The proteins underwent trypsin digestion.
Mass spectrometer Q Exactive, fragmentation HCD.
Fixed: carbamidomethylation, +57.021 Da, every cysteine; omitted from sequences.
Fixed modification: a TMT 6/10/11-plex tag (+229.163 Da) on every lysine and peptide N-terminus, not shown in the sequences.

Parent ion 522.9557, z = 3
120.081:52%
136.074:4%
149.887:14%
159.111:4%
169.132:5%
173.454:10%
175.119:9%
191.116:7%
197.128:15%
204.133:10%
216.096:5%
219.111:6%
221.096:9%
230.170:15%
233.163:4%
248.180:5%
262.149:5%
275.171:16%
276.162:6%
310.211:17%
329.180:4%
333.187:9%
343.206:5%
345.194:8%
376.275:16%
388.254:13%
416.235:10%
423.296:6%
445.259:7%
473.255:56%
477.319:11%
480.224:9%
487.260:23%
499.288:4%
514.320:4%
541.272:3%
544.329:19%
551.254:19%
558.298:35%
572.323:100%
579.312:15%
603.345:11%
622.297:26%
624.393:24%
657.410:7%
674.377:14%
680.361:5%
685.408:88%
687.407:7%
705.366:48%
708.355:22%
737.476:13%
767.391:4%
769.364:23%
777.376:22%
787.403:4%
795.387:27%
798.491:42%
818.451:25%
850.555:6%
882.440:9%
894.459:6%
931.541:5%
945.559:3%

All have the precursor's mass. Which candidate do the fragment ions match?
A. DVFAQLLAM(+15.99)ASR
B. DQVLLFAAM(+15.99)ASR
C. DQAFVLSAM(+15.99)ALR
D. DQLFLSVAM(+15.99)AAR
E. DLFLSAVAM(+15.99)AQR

Option: B; peptide: DQVLLFAAM(+15.99)ASR.

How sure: high, 99%
Fragment ions: Imm-F = 120.081 | y1 = 175.119 | FA-CO internal = 191.116 | FA internal = 219.111 | cleaved tag = 230.170 | y2 = 262.149 | y3 = 333.187 | b1 = 345.194 | a2 = 445.259 | b2 = 473.255 | y4 = 480.224 | y5-CH4SO = 487.260 | a3 = 544.329 | y5 = 551.254 | y6-CH4SO = 558.298 | b3 = 572.323 | y6 = 622.297 | a4 = 657.410 | b4 = 685.408 | y7-CH4SO = 705.366 | y7 = 769.364 | b5 = 798.491 | y8-CH4SO = 818.451 | y8 = 882.440 | b6 = 945.559